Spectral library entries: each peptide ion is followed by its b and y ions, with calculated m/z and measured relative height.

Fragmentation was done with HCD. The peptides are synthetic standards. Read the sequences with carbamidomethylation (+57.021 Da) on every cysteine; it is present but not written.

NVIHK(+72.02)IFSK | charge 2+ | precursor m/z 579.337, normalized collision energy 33
147.113 27 y1
214.119 99 b2
234.145 35 y2
327.203 16 b3
381.213 30 y3
416.240 53 y6^2+
464.262 16 b4
472.782 41 y7^2+
494.297 28 y4
522.316 11 y8^2+
664.378 28 b5
694.413 53 y5
777.462 23 b6
831.472 100 y6
924.530 10 b7
944.556 76 y7
1011.562 3 b8
1043.625 3 y8

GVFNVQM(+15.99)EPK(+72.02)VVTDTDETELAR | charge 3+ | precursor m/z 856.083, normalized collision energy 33
157.097 3 b2
175.119 12 y1
246.156 8 y2
304.166 4 b3
359.240 11 y3
417.204 1 y7^2+
418.208 7 b4
488.283 6 y4
517.277 12 b5
589.330 21 y5
609.795 2 b10^2+
645.336 3 b6
708.863 1 b12^2+
718.373 27 y6
792.371 6 b7
823.418 6 y14^2+
833.400 30 y7
921.413 19 b8
934.448 45 y8
1018.466 5 b9
1049.475 48 y9
1150.522 100 y10
1205.576 1 y20^2+
1218.582 12 b10
1249.591 60 y11
1317.651 7 b11
1348.659 23 y12
1416.719 5 b12
1645.828 4 y14

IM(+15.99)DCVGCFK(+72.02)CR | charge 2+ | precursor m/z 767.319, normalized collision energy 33
175.119 76 y1
261.127 100 b2
376.154 64 b3
450.197 16 y6^2+

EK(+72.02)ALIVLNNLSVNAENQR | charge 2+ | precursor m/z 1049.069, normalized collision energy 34
175.119 52 y1
303.178 11 y2
330.166 52 b2
401.203 75 b3
417.220 16 y3
514.287 37 b4
617.300 18 y5
627.371 9 b5
726.440 12 b6
731.343 35 y6
830.411 22 y7
917.444 66 y8
1030.528 16 y9
1144.571 29 y10
1258.613 75 y11
1371.698 100 y12
1470.766 95 y13
1583.850 44 y14
1696.934 18 y15

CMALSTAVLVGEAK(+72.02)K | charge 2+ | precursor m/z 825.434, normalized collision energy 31
147.113 79 y1
347.229 7 y2
418.266 29 y3
544.322 10 y10^2+
547.309 23 y4
563.232 2 b5
604.330 75 y5
644.380 4 y12^2+
664.279 10 b6
703.398 82 y6
816.483 57 y7
915.551 36 y8
947.469 6 b9
986.588 36 y9
1087.636 24 y10
1174.668 100 y11
1287.752 5 y12
1303.638 73 b13
1358.789 39 y13
1503.755 20 b14